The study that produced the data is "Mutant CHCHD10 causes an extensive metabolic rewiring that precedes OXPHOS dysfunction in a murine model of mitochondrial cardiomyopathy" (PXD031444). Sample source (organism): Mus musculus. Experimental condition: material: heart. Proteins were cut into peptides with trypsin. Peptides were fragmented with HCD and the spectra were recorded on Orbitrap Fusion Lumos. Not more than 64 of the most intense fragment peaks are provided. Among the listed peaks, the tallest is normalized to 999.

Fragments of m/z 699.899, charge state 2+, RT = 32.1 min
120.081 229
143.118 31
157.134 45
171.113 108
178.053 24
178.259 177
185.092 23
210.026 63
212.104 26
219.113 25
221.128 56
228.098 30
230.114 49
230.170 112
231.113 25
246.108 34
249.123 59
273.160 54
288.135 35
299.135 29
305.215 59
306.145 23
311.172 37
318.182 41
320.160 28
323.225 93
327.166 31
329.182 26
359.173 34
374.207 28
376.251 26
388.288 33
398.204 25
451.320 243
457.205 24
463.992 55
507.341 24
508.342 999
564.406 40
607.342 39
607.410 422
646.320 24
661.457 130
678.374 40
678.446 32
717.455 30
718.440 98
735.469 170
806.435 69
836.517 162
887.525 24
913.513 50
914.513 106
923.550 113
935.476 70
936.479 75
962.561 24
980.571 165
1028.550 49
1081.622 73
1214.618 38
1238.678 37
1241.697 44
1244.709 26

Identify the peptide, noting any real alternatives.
{"VAFTGSTQVGK(+304.21)": 0.99}

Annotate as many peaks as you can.
* 120.081 = F immonium
* 143.118 = a2
* 171.113 = b2
* 212.104 = internal TQ-H2O
* 219.113 = internal AF
* 221.128 = internal FT-CO
* 228.098 = internal TGS-H2O
* 230.114 = internal TQ
* 231.113 = internal FT-H2O
* 246.108 = internal TGS
* 249.123 = internal FT
* 288.135 = internal FTG-H2O
* 305.215 = tag ion
* 306.145 = internal FTG
* 311.172 = internal TQV-H2O
* 318.182 = b3
* 320.160 = internal AFT
* 329.182 = internal TQV
* 451.320 = y1
* 508.342 = y2
* 607.410 = y3
* 646.320 = b7-H2O
* 717.455 = y4-H2O
* 718.440 = y4-NH3
* 735.469 = y4
* 836.517 = y5
* 923.550 = y6
* 962.561 = y7-H2O
* 980.571 = y7
* 1081.622 = y8